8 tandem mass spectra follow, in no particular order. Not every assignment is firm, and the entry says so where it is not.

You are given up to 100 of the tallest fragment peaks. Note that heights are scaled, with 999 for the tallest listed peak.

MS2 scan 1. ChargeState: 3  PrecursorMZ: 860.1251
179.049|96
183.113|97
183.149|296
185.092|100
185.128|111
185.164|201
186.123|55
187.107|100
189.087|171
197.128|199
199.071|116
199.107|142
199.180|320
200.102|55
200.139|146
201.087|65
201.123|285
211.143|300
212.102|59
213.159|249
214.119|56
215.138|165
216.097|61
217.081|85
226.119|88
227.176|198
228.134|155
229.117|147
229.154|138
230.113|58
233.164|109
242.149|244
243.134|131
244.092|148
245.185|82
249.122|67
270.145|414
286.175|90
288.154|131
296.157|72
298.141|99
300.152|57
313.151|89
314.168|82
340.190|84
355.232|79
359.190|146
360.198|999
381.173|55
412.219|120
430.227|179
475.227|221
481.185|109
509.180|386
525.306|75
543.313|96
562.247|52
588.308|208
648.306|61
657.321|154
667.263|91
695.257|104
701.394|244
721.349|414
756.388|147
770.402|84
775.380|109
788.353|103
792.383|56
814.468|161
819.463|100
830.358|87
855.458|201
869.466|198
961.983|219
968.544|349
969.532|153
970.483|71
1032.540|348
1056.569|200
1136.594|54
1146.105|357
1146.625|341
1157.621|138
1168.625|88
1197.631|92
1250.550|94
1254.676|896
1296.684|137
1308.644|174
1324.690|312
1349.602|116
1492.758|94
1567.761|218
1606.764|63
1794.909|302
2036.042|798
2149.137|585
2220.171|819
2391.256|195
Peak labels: no ion series assigned
Best match: none found
Measured neutral mass: 2577.353 Da

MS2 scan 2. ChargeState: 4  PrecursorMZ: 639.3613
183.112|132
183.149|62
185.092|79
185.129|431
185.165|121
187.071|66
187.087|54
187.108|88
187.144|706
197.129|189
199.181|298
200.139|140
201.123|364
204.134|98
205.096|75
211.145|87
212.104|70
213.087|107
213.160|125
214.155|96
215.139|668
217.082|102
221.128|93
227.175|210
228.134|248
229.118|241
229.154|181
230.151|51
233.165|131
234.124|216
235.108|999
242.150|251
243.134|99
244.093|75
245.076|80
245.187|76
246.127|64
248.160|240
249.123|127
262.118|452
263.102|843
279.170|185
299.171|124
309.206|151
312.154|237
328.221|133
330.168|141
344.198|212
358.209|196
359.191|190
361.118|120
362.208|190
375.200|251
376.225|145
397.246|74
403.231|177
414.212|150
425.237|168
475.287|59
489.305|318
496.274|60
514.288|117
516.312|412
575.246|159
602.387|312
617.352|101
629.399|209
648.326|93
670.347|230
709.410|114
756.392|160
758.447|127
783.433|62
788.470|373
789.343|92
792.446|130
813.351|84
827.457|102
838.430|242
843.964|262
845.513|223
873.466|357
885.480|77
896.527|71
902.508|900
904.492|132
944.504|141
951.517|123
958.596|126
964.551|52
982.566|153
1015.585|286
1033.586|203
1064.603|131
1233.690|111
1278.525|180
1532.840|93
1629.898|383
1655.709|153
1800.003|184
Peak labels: 248.160 is y(2) | 670.347 is y(5) | 783.433 is y(6) | 896.527 is y(7) | 1033.586 is y(8) | 1233.690 is y(10) | 617.352 is y(10)++ | 709.410 is y(12)++ | 1532.840 is y(13) | 1629.898 is y(14) | 843.964 is y(15)++ | 1800.003 is y(16) | 185.129 is b(2) | 514.288 is b(5) | 230.151 is y(2)-H2O | 1015.585 is y(8)-H2O | 496.274 is b(5)-H2O
Best match: ALLDTLQLGPDALTVHLIH[+57.0215]EVTK (55%) or ALLDTLQLGPDALTVHLIHE[+57.0215]VTK (20%)
The site of the modification is ambiguous.
Measured neutral mass: 2553.416 Da

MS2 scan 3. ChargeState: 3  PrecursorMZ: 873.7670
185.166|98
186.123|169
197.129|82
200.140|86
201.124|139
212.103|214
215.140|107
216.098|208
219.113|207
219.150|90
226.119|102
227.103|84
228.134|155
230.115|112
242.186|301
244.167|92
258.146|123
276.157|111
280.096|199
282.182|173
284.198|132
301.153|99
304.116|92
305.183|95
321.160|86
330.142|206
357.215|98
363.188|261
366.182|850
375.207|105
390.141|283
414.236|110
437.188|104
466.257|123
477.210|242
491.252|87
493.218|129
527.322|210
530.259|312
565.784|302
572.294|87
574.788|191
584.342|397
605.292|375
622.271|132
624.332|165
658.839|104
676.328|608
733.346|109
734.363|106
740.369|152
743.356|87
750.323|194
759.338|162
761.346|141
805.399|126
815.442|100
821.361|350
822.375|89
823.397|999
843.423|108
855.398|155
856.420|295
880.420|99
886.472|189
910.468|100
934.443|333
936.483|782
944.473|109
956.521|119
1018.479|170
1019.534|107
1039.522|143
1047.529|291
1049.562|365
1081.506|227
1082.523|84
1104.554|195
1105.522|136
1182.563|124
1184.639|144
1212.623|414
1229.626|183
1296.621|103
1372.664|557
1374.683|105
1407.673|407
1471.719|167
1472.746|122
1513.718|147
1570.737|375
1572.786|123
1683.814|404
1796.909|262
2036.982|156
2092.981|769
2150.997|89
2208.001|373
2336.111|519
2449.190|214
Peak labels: 276.157 is y(2) | 363.188 is y(3) | 491.252 is y(4) | 605.292 is y(5) | 676.328 is y(6) | 823.397 is y(7) | 936.483 is y(8) | 1049.562 is y(9) | 1212.623 is y(10) | 1372.664 is y(11) | 1471.719 is y(12) | 1572.786 is y(13) | 1018.479 is y(17)++ | 2150.997 is y(18) | 228.134 is b(2) | 584.342 is b(5) | 910.468 is b(8) | 1047.529 is b(9) | 574.788 is b(10)++ | 624.332 is b(11)++ | 1407.673 is b(12) | 1570.737 is b(13) | 1683.814 is b(14) | 1796.909 is b(15) | 258.146 is y(2)-H2O | 805.399 is y(7)-H2O | 565.784 is b(10)-H2O++ | 1229.626 is b(11)-H2O | 200.140 is a(2) | 1019.534 is a(9) | 201.124 is int(TV) | 212.103 is int(PN) | 216.098 is int(QS) | 219.113 is int(FA) | 242.186 is int(LK) | 330.142 is int(NQS) | 357.215 is int(LKD) | 437.188 is int(C[+57.0215]YL)
Best match: [+57.0215]-AVLKDPNDHTVC[+57.0215]YLLFANQSEK (65%) or AVLKD[+57.0215]PNDHTVC[+57.0215]YLLFANQSEK (5%)
The site of the modification is ambiguous.
Measured neutral mass: 2618.279 Da

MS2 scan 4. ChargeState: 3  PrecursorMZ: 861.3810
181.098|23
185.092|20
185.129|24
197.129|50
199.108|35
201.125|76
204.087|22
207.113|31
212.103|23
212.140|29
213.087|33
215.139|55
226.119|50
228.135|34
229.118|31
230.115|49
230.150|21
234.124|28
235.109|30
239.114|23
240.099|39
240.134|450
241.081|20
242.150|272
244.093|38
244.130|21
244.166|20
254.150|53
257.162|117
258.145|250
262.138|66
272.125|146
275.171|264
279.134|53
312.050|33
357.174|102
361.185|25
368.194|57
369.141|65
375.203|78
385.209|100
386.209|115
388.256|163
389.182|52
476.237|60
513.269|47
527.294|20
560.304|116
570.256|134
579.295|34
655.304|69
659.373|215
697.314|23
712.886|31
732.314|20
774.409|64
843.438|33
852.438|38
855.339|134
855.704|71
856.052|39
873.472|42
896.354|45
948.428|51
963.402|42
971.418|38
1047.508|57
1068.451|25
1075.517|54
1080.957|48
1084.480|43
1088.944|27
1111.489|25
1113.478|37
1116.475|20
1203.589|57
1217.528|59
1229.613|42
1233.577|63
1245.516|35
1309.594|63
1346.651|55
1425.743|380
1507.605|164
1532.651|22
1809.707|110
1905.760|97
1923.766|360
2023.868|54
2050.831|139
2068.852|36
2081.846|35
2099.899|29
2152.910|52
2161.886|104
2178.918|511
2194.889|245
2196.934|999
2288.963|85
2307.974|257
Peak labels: no ion series assigned
Best match: no reliable match
Measured neutral mass: 2581.121 Da

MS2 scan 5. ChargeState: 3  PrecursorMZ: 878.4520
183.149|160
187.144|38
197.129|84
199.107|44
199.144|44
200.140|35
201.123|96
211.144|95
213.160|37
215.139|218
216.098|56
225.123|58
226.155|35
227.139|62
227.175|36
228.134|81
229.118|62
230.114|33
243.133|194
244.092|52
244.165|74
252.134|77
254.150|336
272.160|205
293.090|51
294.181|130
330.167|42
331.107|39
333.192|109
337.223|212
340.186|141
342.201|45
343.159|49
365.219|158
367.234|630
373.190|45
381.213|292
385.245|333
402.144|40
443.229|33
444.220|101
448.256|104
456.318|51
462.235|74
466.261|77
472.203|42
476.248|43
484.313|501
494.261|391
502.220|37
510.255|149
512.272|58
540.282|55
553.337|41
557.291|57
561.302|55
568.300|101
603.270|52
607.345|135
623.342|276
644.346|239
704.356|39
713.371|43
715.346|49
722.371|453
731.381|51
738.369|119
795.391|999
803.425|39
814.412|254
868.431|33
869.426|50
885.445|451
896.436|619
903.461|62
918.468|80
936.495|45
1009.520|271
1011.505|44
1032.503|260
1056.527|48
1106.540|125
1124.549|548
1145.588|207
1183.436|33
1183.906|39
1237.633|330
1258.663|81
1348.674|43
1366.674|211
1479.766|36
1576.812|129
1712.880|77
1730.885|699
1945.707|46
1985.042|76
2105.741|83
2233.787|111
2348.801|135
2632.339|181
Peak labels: 294.181 is y(2) | 381.213 is y(3) | 510.255 is y(4) | 623.342 is y(5) | 738.369 is y(6) | 795.391 is y(7) | 896.436 is y(8) | 1009.520 is y(9) | 1124.549 is y(10) | 1237.633 is y(11) | 1366.674 is y(12) | 1479.766 is y(13) | 1576.812 is y(14) | 1730.885 is y(16) | 272.160 is b(2) | 385.245 is b(3) | 484.313 is b(4) | 644.346 is b(5) | 731.381 is b(6) | 903.461 is b(8) | 1106.540 is y(10)-H2O | 1348.674 is y(12)-H2O | 1712.880 is y(16)-H2O | 254.150 is b(2)-H2O | 367.234 is b(3)-H2O | 713.371 is b(6)-H2O | 814.412 is b(7)-H2O | 885.445 is b(8)-H2O | 244.165 is a(2) | 456.318 is a(4) | 183.149 is int(PL-CO) | 187.144 is int(TL-CO) | 197.129 is int(TL-H2O) | 201.123 is int(LD-CO) | 211.144 is int(PL) | 213.160 is int(LV) | 215.139 is int(TL) | 225.123 is int(LE-H2O) | 229.118 is int(LD) | 243.133 is int(LE) | 252.134 is int(PGP) | 330.167 is int(DLT) | 340.186 is int(PLE) | 342.201 is int(LDL) | 365.219 is int(PGPL) | 373.190 is int(LVC[+57.0215]) | 494.261 is int(PGPLE) | 568.300 is int(PLELD) | 607.345 is int(PGPLEL)
Best match: [+57.0215]-LTLVC[+57.0215]STAPGPLELDLTGDLESFK (75%)
Measured neutral mass: 2632.334 Da

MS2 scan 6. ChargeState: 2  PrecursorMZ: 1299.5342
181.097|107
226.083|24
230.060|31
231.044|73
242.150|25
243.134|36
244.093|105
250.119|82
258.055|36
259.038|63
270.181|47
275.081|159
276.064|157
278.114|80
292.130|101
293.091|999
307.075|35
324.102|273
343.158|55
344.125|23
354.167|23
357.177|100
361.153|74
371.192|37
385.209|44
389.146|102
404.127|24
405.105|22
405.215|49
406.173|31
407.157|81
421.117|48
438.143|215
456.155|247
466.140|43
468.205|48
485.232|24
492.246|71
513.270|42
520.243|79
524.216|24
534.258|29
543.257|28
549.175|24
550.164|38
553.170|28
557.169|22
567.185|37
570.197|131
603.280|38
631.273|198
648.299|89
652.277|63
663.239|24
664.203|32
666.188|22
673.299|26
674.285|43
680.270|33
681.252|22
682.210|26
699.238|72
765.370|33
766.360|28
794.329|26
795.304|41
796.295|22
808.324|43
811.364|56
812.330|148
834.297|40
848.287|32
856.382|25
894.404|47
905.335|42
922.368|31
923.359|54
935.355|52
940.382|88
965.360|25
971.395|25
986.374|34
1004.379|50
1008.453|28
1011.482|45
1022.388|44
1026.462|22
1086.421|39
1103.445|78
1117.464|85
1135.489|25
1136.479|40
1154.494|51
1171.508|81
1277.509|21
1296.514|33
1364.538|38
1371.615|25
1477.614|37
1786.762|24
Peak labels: 293.091 is y(2) | 456.155 is y(3) | 570.197 is y(4) | 699.238 is y(5) | 812.330 is y(6) | 940.382 is y(7) | 1103.445 is y(8) | 270.181 is b(3) | 385.209 is b(4) | 674.285 is b(6) | 834.297 is b(7) | 935.355 is b(8) | 1022.388 is b(9) | 1135.489 is b(10) | 1786.762 is b(15) | 275.081 is y(2)-H2O | 276.064 is y(2)-NH3 | 438.143 is y(3)-H2O | 553.170 is y(4)-NH3 | 682.210 is y(5)-NH3 | 794.329 is y(6)-H2O | 795.304 is y(6)-NH3 | 922.368 is y(7)-H2O | 923.359 is y(7)-NH3 | 1086.421 is y(8)-NH3 | 1004.379 is b(9)-H2O | 1117.464 is b(10)-H2O | 1277.509 is b(11)-H2O | 1364.538 is b(12)-H2O | 1477.614 is b(13)-H2O | 226.083 is int(EN-H2O) | 242.150 is int(QL) | 243.134 is int(LE) | 244.093 is int(EN) | 250.119 is int(NY-CO) | 278.114 is int(NY) | 292.130 is int(YQ) | 324.102 is int(YC[+57.0215]) | 357.177 is int(LEN) | 361.153 is int(SIC[+57.0215]) | 371.192 is int(QLE) | 389.146 is int(ENY-H2O) | 405.105 is int(DQ[+0.9840]C[+57.0215]) | 405.215 is int(LYQ) | 407.157 is int(ENY) | 485.232 is int(QLEN) | 492.246 is int(SLYQ) | 520.243 is int(LENY) | 524.216 is int(C[+57.0215]SLY) | 534.258 is int(YQLE) | 567.185 is int(ENYC[+57.0215])
Best match: GIVDQ[+0.9840]C[+57.0215]C[+57.0215]TSIC[+57.0215]SLYQLENYC[+57.0215]N (90%)
Mods: deamidation on Q5, carbamidomethylation on C6, carbamidomethylation on C7, carbamidomethylation on C11 and carbamidomethylation on C20
Bonds covered: 14 of 20
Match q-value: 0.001
Measured neutral mass: 2597.054 Da

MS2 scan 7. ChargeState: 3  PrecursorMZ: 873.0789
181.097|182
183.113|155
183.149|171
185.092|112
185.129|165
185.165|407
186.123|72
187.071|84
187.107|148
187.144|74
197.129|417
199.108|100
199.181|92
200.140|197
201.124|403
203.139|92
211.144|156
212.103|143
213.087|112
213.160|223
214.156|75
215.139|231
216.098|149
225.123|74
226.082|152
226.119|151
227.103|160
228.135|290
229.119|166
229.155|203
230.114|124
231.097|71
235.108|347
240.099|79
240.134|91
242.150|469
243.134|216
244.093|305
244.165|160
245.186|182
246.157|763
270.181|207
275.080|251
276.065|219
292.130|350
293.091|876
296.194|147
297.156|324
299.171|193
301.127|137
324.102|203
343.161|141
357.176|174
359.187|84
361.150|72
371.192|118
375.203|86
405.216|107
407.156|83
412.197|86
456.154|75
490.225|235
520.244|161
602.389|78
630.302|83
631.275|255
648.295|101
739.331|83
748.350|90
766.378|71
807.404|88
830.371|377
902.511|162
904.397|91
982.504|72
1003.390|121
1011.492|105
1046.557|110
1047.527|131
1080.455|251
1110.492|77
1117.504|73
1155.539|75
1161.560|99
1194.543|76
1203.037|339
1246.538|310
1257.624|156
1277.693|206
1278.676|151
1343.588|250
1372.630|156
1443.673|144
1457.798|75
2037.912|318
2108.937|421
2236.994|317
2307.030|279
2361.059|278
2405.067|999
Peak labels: no ion series assigned
Best match: unassigned
Measured neutral mass: 2616.215 Da

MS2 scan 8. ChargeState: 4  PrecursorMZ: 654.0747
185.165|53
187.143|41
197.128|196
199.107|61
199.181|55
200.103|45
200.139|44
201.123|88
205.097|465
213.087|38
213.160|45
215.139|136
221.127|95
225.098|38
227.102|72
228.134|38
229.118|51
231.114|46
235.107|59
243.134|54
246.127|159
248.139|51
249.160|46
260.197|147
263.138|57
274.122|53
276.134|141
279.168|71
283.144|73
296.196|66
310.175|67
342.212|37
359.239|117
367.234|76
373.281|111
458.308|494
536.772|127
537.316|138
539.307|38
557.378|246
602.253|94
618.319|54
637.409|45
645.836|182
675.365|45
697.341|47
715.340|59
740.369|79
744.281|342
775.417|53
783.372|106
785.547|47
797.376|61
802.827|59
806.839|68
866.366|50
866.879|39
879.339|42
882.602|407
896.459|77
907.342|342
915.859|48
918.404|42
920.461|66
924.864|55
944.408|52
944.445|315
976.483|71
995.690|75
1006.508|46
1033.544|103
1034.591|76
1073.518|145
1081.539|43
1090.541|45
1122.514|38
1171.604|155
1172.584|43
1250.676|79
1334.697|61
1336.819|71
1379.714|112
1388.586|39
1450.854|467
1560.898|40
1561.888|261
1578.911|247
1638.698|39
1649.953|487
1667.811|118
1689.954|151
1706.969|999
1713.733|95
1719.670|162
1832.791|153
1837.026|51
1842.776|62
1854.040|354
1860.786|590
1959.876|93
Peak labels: 359.239 is y(3) | 458.308 is y(4) | 557.378 is y(5) | 1250.676 is y(12) | 1379.714 is y(13) | 775.417 is y(15)++ | 1006.508 is y(19)++ | 602.253 is b(5) | 715.340 is b(6) | 1860.786 is b(17) | 1959.876 is b(18) | 342.212 is y(3)-NH3 | 637.409 is y(6)-NH3 | 231.114 is b(2)-H2O | 697.341 is b(6)-H2O | 1842.776 is b(17)-H2O | 221.127 is a(2) | 1832.791 is a(17)
Best match: TFSHELSDFGLESTTGEVPVVAIR with a sodium ion in place of a proton (+21.982 Da) (unlocalised) (40%)
Measured neutral mass: 2612.270 Da

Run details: Sample from Mus musculus. The study asks how deficiency of insulin-degrading enzyme (IDE) affects protein homeostasis and the unfolded protein response in pancreatic beta cells. Islets from three IDE knockout and three wild-type non-obese diabetic (NOD) mice were compared by label-free proteomics, each sample injected three times. The peptides come from proteins digested with trypsin. MS/MS acquired on timsTOF. The peak lists were processed by MaxQuant, which moves fragments of known charge to their 1+ m/z.